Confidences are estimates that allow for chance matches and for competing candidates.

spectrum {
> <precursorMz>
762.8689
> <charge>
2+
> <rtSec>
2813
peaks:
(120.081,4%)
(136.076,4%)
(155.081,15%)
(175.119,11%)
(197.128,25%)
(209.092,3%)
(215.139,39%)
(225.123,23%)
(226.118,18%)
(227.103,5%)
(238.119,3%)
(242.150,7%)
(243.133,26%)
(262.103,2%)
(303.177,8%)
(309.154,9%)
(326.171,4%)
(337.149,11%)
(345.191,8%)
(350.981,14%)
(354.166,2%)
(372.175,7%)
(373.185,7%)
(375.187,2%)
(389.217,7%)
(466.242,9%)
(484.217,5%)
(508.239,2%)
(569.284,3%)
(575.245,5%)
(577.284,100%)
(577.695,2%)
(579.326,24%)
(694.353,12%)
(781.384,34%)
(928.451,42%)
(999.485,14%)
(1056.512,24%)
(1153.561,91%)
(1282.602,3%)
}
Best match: ELEPGAFSDLYQR (confidence 99%)
Calculated mass: 1523.7256 Da; Mass error: -1.6 ppm; Matched intensity: 84%; Source protein: E3 ubiquitin-protein ligase PHF7 (PHF7, Q9BWX1); Species: Homo sapiens; Measured neutral mass: 1523.723 Da
Interpreted peaks: imm F at 120.081, imm Y at 136.076, PG internal at 155.081, y1 at 175.119, EP-H2O internal at 209.092, a2 at 215.139, b2-H2O at 225.123, PGA internal at 226.118, EP internal at 227.103, b2 at 243.133, y2 at 303.177, b3-H2O at 354.166, b3 at 372.175, PGAF internal at 373.185, y3 at 466.242, b5-H2O at 508.239, PGAFSD internal at 575.245, y10++ at 577.284, y4 at 579.326, y5 at 694.353, y6 at 781.384, y7 at 928.451, y8 at 999.485, y9 at 1056.512, y10 at 1153.561, y11 at 1282.602

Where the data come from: The biological material was derived from Homo sapiens. Frag. method: HCD.